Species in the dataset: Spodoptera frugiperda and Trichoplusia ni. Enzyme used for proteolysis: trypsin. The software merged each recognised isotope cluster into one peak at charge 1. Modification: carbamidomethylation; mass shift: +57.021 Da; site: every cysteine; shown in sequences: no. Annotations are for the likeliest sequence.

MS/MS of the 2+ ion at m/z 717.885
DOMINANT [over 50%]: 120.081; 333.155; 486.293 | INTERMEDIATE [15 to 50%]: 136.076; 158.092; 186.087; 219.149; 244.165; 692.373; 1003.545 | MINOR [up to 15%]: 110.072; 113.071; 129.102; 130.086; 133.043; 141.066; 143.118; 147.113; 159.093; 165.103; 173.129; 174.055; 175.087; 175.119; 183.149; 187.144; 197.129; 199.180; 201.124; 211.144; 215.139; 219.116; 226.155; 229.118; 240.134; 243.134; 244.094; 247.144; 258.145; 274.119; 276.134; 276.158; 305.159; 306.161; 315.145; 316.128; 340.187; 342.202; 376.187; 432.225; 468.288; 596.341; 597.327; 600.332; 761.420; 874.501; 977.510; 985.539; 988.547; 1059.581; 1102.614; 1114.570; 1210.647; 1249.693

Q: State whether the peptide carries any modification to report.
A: No, none.

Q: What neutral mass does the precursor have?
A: Taking the proton mass 1.00728 off the m/z and then multiplying by 2 gives 1433.755 Da.

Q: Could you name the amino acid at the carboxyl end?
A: Lysine, i.e. K.

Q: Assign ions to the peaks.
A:
m/z 120.081: F immonium
m/z 129.102: y1-H2O
m/z 130.086: y1-NH3
m/z 147.113: y1
m/z 158.092: a2
m/z 183.149: PL-CO internal
m/z 186.087: b2
m/z 201.124: VE-CO internal
m/z 211.144: PL internal
m/z 215.139: EI-CO internal
m/z 219.149: FV-CO internal
m/z 229.118: VE internal
m/z 243.134: EI internal
m/z 247.144: FV internal
m/z 258.145: y2-H2O
m/z 276.134: FQ internal
m/z 276.158: y2
m/z 305.159: a3
m/z 315.145: b3-H2O
m/z 316.128: b3-NH3
m/z 333.155: b3
m/z 340.187: PLE internal
m/z 342.202: VEI internal
m/z 376.187: FVE internal
m/z 432.225: b4
m/z 486.293: y4
m/z 596.341: y5-H2O
m/z 597.327: y5-NH3
m/z 761.420: y6
m/z 874.501: y7
m/z 985.539: y8-H2O
m/z 1003.545: y8
m/z 1102.614: y9
m/z 1249.693: y10

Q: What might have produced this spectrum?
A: NAFVEIFQPLEK
Probability correct: 99%

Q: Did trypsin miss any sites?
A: Missed cleavages: none.

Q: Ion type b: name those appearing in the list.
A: b2, b3 and b4.

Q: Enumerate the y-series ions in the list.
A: y1, y2, y4, y6, y7, y8, y9 and y10.

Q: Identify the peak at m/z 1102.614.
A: Ion y9 is the peak at m/z 1102.614: the last 9 residues (VEIFQPLEK), charge 1+.